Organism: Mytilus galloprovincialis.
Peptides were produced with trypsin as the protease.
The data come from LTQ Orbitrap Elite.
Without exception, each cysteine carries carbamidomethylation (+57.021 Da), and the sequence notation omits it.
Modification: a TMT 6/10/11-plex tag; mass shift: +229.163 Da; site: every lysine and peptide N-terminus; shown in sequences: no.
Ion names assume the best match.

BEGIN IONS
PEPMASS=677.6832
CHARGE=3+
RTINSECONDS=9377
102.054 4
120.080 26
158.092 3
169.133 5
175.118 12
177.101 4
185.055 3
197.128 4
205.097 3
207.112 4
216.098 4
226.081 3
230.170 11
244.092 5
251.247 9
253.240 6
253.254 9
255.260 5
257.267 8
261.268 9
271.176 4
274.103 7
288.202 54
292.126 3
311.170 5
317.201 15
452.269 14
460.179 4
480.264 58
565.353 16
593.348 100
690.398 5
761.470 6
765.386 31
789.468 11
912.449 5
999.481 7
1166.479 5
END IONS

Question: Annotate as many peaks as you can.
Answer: 175.118 = y1 | 288.202 = y2 | 765.386 = y7 | 912.449 = y8 | 999.481 = y9 | 317.201 = b1 | 480.264 = b2 | 593.348 = b3 | 690.398 = b4 | 789.468 = b5 | 158.092 = y1-NH3 | 271.176 = y2-NH3 | 452.269 = a2 | 565.353 = a3 | 761.470 = a5 | 169.133 = int(PV-CO) | 177.101 = int(FG-CO) | 197.128 = int(PV) | 205.097 = int(FG) | 216.098 = int(NE-CO) | 226.081 = int(NE-H2O) | 244.092 = int(NE) | 274.103 = int(TGD) | 292.126 = int(SFG) | 311.170 = int(PVN) | 102.054 = immonium E | 120.080 = immonium F | 230.170 = intact tag

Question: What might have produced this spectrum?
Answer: SYLPVNESFGFTGDLR
Probability: 99%

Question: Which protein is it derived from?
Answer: Elongation factor 2 (MGAL_10B026869, A0A8B6EYD8), residues 770 to 785.